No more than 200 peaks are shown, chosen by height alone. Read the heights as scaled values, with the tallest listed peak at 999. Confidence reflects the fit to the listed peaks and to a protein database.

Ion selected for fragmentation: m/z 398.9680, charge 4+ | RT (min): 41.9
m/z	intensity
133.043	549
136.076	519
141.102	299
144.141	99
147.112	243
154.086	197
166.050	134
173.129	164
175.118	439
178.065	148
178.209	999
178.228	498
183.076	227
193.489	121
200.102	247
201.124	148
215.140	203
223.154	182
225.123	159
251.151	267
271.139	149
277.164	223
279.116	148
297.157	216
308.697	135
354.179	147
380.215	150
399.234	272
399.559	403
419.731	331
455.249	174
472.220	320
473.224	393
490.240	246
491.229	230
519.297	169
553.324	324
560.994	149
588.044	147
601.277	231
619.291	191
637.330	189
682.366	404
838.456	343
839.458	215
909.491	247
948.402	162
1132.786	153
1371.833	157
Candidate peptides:
* AQLEK[+114.0429]AGVEHQLR	0.99
Modified residues: a diglycine remnant of ubiquitin on K5 | Chemical formula: C67H113N23O22 | Matched intensity: 25% | Bond coverage: 6 of 12 | Protein: Aurora kinase A (AURKA, O14965) | Protein positions: 167-179 | Order not fixed by the main ion series: A1-Q2, L3-K5, G7-V8, H10-L12
Annotated peaks:
175.118,y1
183.076,b2-NH3
200.102,b2
277.164,y4²⁺
419.731,y7²⁺
455.249,y8²⁺
553.324,y4
682.366,y5
838.456,y7
839.458,y7 13C
909.491,y8

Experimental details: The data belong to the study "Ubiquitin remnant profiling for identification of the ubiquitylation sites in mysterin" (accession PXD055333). Material from Homo sapiens was analysed. Enzyme used for proteolysis: trypsin. The peptide ions were fragmented by HCD; the mass spectrometer was Orbitrap Fusion Lumos.